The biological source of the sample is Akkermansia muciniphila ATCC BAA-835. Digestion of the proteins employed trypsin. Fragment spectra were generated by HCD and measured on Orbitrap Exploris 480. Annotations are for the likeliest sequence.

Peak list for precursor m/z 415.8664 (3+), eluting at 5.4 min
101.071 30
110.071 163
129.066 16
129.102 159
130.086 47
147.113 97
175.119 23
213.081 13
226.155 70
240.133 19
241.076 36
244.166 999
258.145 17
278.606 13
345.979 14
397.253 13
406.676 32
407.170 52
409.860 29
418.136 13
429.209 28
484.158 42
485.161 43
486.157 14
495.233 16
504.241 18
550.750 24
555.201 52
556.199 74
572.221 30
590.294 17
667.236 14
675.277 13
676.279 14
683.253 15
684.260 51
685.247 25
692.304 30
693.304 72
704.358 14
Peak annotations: 101.071: a1, 129.102: y1-H2O, 130.086: y1-NH3, 147.113: y1, 409.860: p-H2O 3+, 429.209: y7-NH3 2+, 495.233: y8 2+, 504.241: y4, 550.750: y9-NH3 2+
Call: QQDQNKDQNK
Conf.: good
Mods: none | Chemical formula: C48H80N18O21 | Calculated mass: 1244.5745 Da | Mass error: +2.3 ppm | Share of listed intensity explained: 18% | Source protein: von Willebrand factor type A (Amuc_1777, B2UMN9) | Taxon: Akkermansia muciniphila | Stretches of unproven order: D3-K6, D7-N9
Likely interfering peptide: HCENAQK, 2+, precursor 415.18. Ions: 241.076: b2, 484.158: b4, 555.201: b5, 683.253: b6, 692.304: y6